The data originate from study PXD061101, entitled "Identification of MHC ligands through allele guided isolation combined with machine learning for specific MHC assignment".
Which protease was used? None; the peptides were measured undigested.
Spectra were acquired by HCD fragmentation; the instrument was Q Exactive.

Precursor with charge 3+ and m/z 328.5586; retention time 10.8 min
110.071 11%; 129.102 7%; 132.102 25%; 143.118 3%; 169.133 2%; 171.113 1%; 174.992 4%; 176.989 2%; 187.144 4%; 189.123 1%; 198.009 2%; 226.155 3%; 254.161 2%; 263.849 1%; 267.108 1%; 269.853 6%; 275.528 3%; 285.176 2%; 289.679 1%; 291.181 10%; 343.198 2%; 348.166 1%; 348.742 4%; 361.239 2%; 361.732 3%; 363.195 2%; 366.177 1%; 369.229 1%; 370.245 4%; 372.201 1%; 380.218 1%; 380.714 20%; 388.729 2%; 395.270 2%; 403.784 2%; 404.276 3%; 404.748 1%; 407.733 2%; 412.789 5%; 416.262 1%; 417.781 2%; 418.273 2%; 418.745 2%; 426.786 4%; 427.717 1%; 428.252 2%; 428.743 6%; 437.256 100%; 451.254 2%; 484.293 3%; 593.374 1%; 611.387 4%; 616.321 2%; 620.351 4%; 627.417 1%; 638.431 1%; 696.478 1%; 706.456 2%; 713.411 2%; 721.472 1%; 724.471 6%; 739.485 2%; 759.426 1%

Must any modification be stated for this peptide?
No, none to report.

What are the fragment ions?
132.102 y1, 370.245 b7 2+, 426.786 b8 2+, 226.155 b2, 361.732 b7-NH3 2+, 418.273 b8-NH3 2+, 739.485 b7, 417.781 b8-H2O 2+, 361.239 b7-H2O 2+, 638.431 b6, 721.472 b7-H2O

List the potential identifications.
KPKGKVTIL, probability 98%

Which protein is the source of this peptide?
Methyl-CpG-binding domain protein 4 (MBD4, O95243), residues 230 to 238.

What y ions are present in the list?
y1.